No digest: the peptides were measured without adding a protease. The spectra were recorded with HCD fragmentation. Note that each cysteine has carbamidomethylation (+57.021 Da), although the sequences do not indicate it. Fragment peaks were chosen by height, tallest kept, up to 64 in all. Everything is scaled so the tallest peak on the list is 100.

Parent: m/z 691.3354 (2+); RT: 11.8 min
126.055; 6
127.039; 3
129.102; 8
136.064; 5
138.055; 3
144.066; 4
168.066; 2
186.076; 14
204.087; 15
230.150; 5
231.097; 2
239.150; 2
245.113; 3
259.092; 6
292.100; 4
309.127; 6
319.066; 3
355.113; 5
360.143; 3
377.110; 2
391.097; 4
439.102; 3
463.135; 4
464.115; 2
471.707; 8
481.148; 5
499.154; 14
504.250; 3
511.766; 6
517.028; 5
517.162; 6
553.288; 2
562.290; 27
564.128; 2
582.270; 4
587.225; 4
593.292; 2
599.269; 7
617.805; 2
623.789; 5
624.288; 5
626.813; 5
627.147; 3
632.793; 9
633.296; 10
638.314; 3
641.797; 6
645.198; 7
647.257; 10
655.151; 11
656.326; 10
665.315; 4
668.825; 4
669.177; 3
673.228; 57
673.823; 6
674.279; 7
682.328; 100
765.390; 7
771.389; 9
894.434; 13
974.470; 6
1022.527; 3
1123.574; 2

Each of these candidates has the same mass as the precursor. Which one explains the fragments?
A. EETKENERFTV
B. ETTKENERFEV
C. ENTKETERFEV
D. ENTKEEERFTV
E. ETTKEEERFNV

(A)
b and y ions matched: 11 for A, 3 for B, 2 for C, 3 for D and 3 for E.

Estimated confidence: 0.99
Peak annotations: 765.390 y6 | 894.434 y7 | 1022.527 y8 | 511.766 y8^2+ | 1123.574 y9 | 562.290 y9^2+ | 626.813 y10^2+ | 259.092 b2 | 360.143 b3 | 582.270 b9^2+ | 632.793 b10^2+ | 553.288 y9-H2O^2+ | 617.805 y10-H2O^2+ | 599.269 b5-H2O | 623.789 b10-H2O^2+ | 231.097 a2 | 682.328 precursor-H2O^2+ | 230.150 internal TK | 624.288 b10-H2O^2+ M+1 | 633.296 b10^2+ M+1